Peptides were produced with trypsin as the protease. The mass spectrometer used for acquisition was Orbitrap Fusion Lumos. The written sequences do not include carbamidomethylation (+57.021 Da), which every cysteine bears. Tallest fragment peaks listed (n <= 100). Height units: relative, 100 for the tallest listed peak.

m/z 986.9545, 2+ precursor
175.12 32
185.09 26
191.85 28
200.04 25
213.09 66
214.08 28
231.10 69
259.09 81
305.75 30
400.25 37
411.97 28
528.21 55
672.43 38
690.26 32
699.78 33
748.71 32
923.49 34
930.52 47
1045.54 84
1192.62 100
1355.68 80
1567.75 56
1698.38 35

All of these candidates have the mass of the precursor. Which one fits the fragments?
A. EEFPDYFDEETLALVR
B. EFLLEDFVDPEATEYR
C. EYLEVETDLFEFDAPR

Option A. Matched b and y ion counts: 8 for A, 1 for B and 2 for C.

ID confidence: 99%
Labelled peaks:
1192.62 y10
1045.54 y9
259.09 b2
1355.68 y11
231.10 a2
213.09 PD internal
1567.75 y13
930.52 y8
672.43 y6
175.12 y1
185.09 PD-CO internal